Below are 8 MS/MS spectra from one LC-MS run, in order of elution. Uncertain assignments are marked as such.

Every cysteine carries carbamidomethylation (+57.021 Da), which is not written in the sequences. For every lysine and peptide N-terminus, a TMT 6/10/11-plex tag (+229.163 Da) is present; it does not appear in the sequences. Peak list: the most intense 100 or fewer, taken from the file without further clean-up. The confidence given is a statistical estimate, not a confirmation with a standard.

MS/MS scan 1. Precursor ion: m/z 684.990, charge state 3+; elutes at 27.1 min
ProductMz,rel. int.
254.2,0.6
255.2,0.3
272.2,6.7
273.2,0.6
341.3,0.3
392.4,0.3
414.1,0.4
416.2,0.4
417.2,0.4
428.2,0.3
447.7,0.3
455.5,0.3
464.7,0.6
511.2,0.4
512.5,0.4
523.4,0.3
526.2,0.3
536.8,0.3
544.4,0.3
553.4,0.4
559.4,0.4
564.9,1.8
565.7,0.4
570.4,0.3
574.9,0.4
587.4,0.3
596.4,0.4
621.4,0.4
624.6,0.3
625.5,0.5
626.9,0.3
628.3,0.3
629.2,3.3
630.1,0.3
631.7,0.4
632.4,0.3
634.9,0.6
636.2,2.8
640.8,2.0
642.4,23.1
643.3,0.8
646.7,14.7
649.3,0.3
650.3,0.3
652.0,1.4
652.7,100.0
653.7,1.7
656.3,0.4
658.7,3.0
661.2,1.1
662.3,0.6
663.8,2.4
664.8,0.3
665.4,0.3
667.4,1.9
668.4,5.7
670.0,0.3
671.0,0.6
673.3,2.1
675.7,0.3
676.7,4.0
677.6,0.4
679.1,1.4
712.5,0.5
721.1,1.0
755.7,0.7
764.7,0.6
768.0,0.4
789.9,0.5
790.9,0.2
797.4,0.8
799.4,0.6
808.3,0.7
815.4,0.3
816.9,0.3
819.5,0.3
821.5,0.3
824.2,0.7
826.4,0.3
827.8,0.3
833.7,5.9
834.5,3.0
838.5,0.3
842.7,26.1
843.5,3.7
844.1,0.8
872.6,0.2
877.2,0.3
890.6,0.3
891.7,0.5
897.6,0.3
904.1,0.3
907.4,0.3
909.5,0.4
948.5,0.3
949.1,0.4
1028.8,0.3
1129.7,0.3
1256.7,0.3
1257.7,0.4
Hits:
- ADREVQAEQPSSSS(ph)PR | 0.45
- ADREVQAEQPSS(ph)SSPR | 0.05
- ADREVQAEQPSSS(ph)SPR | 0.05
Ions assigned (first sequence): 272.2 (y(2)), 676.7 (y(12)++), 629.2 (b(9)++), 842.7 (b(14)-H3PO4++), 673.3 (a(4)), 652.7 (precursor-H3PO4+++)

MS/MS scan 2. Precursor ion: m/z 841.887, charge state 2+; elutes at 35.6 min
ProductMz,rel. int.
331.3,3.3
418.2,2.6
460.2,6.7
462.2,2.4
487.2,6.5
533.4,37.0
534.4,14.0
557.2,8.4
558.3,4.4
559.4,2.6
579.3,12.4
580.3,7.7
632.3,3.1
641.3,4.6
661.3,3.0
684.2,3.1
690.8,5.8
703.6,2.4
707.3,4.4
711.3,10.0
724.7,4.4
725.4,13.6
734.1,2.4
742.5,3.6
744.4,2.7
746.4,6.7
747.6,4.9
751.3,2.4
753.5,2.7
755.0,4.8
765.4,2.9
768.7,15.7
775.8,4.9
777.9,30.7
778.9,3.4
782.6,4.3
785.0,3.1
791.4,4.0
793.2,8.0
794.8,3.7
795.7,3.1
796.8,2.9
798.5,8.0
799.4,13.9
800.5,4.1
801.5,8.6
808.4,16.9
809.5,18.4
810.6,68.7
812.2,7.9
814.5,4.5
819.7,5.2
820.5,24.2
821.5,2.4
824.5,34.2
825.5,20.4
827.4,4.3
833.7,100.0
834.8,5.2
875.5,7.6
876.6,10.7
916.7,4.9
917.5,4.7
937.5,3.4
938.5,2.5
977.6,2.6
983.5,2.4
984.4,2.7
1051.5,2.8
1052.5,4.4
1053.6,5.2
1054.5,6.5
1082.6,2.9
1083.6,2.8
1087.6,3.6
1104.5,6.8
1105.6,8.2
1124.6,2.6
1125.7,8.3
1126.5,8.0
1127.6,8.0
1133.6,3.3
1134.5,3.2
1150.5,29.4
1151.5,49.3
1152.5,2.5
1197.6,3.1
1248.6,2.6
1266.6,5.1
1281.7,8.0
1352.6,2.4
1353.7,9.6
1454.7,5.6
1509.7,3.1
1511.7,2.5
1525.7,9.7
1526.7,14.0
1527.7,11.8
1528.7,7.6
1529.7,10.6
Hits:
- TSDVNETQPPQSE, carrying a sodium ion in place of a proton (+21.982 Da) at an undetermined site | 0.90
Source protein: Myosin-10 (MYH10, P35580)
Location: 1964-1976
Ions assigned: 579.3 (y(5)), 707.3 (y(6)), 808.4 (y(7)), 937.5 (y(8)), 1051.5 (y(9)), 1150.5 (y(10)), 1352.6 (y(12)), 331.3 (b(1)), 418.2 (b(2)), 533.4 (b(3)), 632.3 (b(4)), 746.4 (b(5)), 875.5 (b(6)), 1104.5 (b(8)), 791.4 (y(7)-NH3), 1133.6 (y(10)-NH3), 1248.6 (y(11)-NH3), 1087.6 (b(8)-NH3), 1281.7 (b(10)-NH3), 534.4 (b(3) iso1), 938.5 (y(8) iso1)

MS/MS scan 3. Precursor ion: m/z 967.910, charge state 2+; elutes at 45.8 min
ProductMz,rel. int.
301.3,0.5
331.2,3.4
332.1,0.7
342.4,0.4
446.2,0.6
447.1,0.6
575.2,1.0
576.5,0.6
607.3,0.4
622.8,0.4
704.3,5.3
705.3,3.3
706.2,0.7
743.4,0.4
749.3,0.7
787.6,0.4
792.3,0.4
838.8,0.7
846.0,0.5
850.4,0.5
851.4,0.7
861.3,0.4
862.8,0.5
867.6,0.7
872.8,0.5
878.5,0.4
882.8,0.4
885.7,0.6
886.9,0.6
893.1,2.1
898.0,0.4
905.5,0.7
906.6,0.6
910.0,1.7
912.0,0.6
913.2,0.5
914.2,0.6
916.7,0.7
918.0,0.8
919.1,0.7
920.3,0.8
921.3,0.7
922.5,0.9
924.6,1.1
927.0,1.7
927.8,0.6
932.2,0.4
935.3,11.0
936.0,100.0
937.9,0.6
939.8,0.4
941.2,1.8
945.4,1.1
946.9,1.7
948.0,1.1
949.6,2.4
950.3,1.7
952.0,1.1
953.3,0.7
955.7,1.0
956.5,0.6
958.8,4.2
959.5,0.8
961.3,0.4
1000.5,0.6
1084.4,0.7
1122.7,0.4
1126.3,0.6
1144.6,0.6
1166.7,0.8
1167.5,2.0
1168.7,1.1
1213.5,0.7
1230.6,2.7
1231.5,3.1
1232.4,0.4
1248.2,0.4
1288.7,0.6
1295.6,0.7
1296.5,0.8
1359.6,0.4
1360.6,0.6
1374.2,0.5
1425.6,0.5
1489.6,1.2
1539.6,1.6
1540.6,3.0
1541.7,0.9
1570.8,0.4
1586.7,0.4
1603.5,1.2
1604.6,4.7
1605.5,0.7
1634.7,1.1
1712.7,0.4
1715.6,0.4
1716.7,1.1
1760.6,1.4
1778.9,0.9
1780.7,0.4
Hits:
- ACGADSYEM(ox)EEDGVR picked at isotope +1 | 0.30
Ions assigned: 331.2 (y(3))

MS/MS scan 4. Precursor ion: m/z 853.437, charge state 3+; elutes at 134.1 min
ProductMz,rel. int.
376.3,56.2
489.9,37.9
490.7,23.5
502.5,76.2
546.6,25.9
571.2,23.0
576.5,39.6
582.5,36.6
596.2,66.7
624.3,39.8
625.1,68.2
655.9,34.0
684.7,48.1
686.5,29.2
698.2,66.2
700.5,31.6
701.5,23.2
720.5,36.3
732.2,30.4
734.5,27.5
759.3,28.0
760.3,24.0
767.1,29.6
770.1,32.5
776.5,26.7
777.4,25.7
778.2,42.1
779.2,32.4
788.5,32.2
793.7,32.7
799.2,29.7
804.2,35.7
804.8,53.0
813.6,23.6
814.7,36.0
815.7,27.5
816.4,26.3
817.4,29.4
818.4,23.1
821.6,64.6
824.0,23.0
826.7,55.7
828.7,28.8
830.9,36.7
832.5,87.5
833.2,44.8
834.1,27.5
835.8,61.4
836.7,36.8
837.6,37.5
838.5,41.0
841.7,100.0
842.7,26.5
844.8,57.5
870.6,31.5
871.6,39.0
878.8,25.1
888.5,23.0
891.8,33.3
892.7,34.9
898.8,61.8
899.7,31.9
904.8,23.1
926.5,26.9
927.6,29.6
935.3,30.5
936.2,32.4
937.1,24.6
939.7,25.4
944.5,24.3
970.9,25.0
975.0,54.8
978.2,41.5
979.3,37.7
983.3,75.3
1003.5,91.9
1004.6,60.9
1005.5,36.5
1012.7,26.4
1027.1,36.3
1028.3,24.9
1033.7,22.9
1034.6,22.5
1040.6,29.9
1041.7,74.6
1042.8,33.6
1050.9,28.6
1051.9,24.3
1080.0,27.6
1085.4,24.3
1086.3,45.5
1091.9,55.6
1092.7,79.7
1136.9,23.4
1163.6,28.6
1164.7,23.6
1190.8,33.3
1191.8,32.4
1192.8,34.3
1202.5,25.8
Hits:
- VICVN(deam)YLVGFCPEGPSCK | 0.45
- VICVNYLVGFCPEGPSCK picked at isotope +1 | 0.45
Source protein: Cleavage and polyadenylation specificity factor subunit 4 (CPSF4, O95639)
Location: 146-163
Ions assigned (first sequence): 376.3 (y(1)), 720.5 (y(4)), 1003.5 (y(7)), 1163.6 (y(8)), 655.9 (y(9)++), 684.7 (y(10)++), 816.4 (b(5)), 1092.7 (b(7)), 625.1 (b(9)++), 891.8 (b(13)++), 759.3 (y(5)-H2O), 888.5 (y(6)-H2O), 1004.6 (y(7) iso1), 1164.7 (y(8) iso1)

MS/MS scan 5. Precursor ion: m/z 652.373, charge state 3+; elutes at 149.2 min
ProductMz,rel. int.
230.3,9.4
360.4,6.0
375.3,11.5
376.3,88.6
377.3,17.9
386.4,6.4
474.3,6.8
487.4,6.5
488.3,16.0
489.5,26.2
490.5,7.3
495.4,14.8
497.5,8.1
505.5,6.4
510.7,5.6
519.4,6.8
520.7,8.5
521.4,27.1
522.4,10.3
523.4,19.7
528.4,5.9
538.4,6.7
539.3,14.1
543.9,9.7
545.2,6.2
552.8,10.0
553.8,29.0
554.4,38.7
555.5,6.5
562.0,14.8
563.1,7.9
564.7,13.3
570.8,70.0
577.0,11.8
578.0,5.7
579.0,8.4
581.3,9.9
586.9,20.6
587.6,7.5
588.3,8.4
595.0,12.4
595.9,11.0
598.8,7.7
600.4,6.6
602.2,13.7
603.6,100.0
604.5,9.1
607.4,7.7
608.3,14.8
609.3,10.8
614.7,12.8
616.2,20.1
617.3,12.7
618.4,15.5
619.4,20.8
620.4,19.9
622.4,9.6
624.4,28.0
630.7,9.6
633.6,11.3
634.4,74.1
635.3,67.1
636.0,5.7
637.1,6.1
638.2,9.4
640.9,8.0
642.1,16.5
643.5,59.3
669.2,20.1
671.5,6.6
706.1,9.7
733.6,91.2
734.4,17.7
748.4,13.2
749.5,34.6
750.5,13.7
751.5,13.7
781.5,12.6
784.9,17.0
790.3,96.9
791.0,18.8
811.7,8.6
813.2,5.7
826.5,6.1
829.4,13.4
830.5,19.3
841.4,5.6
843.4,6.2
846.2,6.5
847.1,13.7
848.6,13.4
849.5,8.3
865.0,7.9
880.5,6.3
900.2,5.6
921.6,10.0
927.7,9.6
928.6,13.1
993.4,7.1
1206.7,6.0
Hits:
- GSTSGFLNIVMELK picked at isotope +1 | 0.90
Theoretical neutral mass: 1953.1011 Da
Bonds covered: 8 of 13
Source protein: Chromodomain-helicase-DNA-binding protein 2 (CHD2, O14647)
Location: 746-759
Ions assigned: 376.3 (y(1)), 489.5 (y(2)), 618.4 (y(3)), 749.5 (y(4)), 848.6 (y(5)), 538.4 (y(7)++), 619.4 (b(5)), 993.4 (b(8)), 497.5 (b(8)++), 553.8 (b(9)++), 603.6 (b(10)++), 733.6 (b(12)++), 790.3 (b(13)++), 600.4 (y(3)-H2O), 830.5 (y(5)-H2O), 748.4 (b(6)-H2O), 377.3 (y(1) iso1), 490.5 (y(2) iso1), 750.5 (y(4) iso1), 849.5 (y(5) iso1)

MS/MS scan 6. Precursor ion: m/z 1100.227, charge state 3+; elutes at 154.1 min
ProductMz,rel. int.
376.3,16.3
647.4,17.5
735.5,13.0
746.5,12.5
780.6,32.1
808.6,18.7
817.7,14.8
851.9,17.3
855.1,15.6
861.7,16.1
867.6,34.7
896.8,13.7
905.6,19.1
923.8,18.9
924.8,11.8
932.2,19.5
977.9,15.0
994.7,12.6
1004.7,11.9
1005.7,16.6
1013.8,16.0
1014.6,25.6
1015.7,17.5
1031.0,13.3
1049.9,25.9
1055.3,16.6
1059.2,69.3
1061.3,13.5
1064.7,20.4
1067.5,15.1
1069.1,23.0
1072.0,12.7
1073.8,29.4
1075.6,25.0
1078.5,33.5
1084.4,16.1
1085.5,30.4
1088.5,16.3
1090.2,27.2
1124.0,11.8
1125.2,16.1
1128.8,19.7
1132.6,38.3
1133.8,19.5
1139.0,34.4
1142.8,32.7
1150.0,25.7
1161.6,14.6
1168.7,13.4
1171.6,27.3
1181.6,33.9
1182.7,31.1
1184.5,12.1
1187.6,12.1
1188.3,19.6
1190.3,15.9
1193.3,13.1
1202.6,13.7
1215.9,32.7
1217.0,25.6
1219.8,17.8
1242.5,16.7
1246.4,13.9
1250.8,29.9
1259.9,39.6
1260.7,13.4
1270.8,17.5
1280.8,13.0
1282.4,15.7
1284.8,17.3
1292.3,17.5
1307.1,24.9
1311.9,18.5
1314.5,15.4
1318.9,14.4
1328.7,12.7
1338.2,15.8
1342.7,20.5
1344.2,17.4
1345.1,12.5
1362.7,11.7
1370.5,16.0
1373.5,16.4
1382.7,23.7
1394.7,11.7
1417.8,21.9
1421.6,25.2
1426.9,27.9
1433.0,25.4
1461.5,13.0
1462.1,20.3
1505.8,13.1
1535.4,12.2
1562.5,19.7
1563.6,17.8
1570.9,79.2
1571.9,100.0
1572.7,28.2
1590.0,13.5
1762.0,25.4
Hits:
- GFTSLGMEEERIETAQQFFSWFAK picked at isotope +1 | 0.99
Theoretical neutral mass: 3296.6582 Da
Bonds covered: 14 of 23
Source protein: Conserved oligomeric Golgi complex subunit 3 (COG3, Q96JB2)
Location: 91-114
Ions assigned: 376.3 (y(1)), 780.6 (y(4)), 867.6 (y(5)), 1014.6 (y(6)), 1161.6 (y(7)), 1417.8 (y(9)), 1590.0 (y(11)), 994.7 (y(14)++), 1059.2 (y(15)++), 1124.0 (y(16)++), 1188.3 (y(17)++), 1282.4 (y(19)++), 1382.7 (y(21)++), 1433.0 (y(22)++), 735.5 (b(5)), 1181.6 (b(9)), 855.1 (b(13)++), 1069.1 (b(17)++), 1142.8 (b(18)++), 1215.9 (b(19)++), 1259.9 (b(20)++), 1462.1 (b(23)++), 1571.9 (y(11)-H2O), 905.6 (b(14)++ or b(7)-H2O), 1015.7 (y(6) iso1), 1182.7 (b(9) iso1), 1572.7 (y(11)-H2O iso1)

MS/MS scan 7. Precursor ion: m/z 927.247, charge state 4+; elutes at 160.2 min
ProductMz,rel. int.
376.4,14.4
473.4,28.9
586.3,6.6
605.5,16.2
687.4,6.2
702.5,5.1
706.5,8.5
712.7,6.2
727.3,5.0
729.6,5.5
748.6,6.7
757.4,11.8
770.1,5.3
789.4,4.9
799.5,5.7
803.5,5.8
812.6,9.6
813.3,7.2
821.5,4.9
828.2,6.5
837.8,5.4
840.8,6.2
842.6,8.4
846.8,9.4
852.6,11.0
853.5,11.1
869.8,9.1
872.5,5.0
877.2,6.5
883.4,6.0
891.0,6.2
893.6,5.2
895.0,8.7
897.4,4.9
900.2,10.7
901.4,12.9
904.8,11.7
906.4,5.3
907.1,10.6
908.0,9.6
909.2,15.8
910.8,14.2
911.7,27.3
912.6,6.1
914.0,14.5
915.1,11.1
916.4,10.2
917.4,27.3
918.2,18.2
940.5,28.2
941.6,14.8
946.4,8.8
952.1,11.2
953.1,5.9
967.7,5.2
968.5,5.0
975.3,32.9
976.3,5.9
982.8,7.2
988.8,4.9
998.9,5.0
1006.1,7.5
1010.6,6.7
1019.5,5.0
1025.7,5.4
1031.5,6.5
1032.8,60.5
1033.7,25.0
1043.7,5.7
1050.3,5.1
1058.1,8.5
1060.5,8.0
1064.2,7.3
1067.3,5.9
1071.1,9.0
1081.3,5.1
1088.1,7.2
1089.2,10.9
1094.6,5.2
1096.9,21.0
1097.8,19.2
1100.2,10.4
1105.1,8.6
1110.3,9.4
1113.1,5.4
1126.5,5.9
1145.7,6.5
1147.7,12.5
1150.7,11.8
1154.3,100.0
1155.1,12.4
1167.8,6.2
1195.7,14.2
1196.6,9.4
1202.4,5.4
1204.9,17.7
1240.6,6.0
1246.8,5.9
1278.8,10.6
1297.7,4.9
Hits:
- YLVTFSPLM(ox)DTQDDPQAIIIWDILTGHK picked at isotope +1 | 0.95
Theoretical neutral mass: 3703.9577 Da
Bonds covered: 11 of 27
Source protein: Eukaryotic translation initiation factor 3 subunit B (EIF3B, P55884)
Location: 387-414
Ions assigned: 376.4 (y(1)), 975.3 (y(15)++), 1032.8 (y(16)++), 1096.9 (y(17)++), 1204.9 (y(19)++), 852.6 (y(20)+++), 1105.1 (y(27)+++), 605.5 (b(3)), 706.5 (b(4)), 853.5 (b(5)), 940.5 (b(6)), 1150.7 (b(8)), 1297.7 (b(9)), 941.6 (b(6) iso1)

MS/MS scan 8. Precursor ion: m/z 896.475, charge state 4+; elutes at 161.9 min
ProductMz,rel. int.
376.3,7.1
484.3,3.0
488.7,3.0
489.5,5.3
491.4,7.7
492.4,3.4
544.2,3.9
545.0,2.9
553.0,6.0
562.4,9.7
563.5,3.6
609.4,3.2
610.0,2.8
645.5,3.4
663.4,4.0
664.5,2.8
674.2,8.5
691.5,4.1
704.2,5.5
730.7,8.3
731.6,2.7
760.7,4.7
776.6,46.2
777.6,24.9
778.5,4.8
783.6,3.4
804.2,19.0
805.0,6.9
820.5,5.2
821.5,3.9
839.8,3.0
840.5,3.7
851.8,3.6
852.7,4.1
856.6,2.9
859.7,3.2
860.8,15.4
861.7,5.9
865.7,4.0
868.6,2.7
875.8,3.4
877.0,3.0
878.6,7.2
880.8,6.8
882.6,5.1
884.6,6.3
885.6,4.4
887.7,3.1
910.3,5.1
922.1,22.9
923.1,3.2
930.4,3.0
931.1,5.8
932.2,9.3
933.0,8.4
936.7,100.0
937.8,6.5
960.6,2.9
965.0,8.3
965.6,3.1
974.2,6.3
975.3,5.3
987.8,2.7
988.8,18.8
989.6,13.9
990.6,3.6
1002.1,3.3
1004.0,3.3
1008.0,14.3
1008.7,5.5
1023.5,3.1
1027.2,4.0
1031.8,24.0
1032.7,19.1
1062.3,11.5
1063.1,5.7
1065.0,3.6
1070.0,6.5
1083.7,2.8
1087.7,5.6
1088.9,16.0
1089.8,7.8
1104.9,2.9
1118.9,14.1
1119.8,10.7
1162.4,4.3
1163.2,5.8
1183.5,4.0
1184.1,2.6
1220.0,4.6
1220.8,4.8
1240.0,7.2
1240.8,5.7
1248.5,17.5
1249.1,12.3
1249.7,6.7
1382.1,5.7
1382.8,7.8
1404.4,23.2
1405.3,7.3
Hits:
- ANFTLPDVGDFLDEVLFIELQREEADK picked at isotope +1 | 0.85
- ANFTLPDVGDFLDEVLFIELQ(deam)REEADK | 0.10
Theoretical neutral mass: 3580.8707 Da
Bonds covered: 13 of 26
Source protein: Heterogeneous nuclear ribonucleoprotein U-like protein 1 (HNRNPUL1, Q9BUJ2)
Location: 563-589
Ions assigned (first sequence): 376.3 (y(1)), 491.4 (y(2)), 691.5 (y(4)), 820.5 (y(5)), 674.2 (y(9)++), 730.7 (y(10)++), 804.2 (y(11)++), 860.8 (y(12)++), 1088.9 (y(16)++), 1248.5 (y(19)++), 1008.0 (y(24)+++), 663.4 (b(4)), 776.6 (b(5)), 932.2 (b(15)++), 1062.3 (b(17)++), 1118.9 (b(18)++), 562.4 (y(3) or b(3)), 988.8 (b(16)++ or b(7)), 492.4 (y(2) iso1), 777.6 (b(5) iso1)

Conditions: Derived from Homo sapiens. The proteins were cleaved with trypsin. The instrument was Orbitrap Fusion Lumos, and the fragmentation method was CID. Low-resolution MS/MS; allow 0.5 m/z on fragment masses.